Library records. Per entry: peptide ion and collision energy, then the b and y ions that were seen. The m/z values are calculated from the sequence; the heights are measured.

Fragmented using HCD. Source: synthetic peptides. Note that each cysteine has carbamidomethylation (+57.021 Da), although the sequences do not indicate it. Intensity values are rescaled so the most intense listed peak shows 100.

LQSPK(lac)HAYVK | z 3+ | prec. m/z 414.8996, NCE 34
147.113 ... 100 y(1)
242.150 ... 29 b(2)
246.181 ... 24 y(2)
409.245 ... 16 y(3)
457.758 ... 54 y(7) 2+
480.282 ... 25 y(4)
501.274 ... 9 y(8) 2+
817.457 ... 28 y(6)
914.509 ... 14 y(7)

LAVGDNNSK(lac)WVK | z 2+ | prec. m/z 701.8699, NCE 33
147.113 ... 26 y(1)
185.128 ... 63 b(2)
246.181 ... 11 y(2)
284.197 ... 4 b(3)
341.218 ... 2 b(4)
432.261 ... 21 y(3)
456.245 ... 2 b(5)
560.275 ... 2 y(9) 2+
579.283 ... 2 b(10) 2+
609.809 ... 5 y(10) 2+
632.377 ... 12 y(4)
719.409 ... 14 y(5)
833.452 ... 14 y(6)
947.495 ... 23 y(7)
1062.521 ... 19 y(8)
1119.543 ... 100 y(9)
1218.611 ... 28 y(10)
1289.648 ... 8 y(11)

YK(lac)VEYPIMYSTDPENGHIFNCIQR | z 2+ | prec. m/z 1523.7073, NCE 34
175.119 ... 14 y(1)
303.178 ... 14 y(2)
364.187 ... 100 b(2)
463.255 ... 64 b(3)
592.298 ... 19 b(4)
1144.568 ... 11 y(9)
1259.602 ... 14 b(9)

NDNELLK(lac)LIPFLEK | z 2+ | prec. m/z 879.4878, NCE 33
147.113 ... 12 y(1)
230.077 ... 16 b(2)
276.155 ... 6 y(2)
344.120 ... 9 b(3)
389.239 ... 13 y(3)
450.227 ... 1 b(7) 2+
473.163 ... 24 b(4)
536.308 ... 4 y(4)
586.247 ... 9 b(5)
633.361 ... 100 y(5)
699.331 ... 6 b(6)
746.445 ... 18 y(6)
822.466 ... 3 y(13) 2+
859.529 ... 15 y(7)
899.447 ... 3 b(7)
1059.645 ... 18 y(8)
1172.729 ... 12 y(9)
1285.813 ... 4 y(10)

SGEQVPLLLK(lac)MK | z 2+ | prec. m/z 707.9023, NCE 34
145.061 ... 9 b(2)
147.113 ... 11 y(1)
274.103 ... 23 b(3)
278.153 ... 5 y(2)
402.162 ... 29 b(4)
457.791 ... 3 y(7) 2+
478.269 ... 22 y(3)
501.230 ... 6 b(5)
591.353 ... 15 y(4)
704.438 ... 9 y(5)
817.522 ... 4 y(6)
914.574 ... 100 y(7)
1013.643 ... 10 y(8)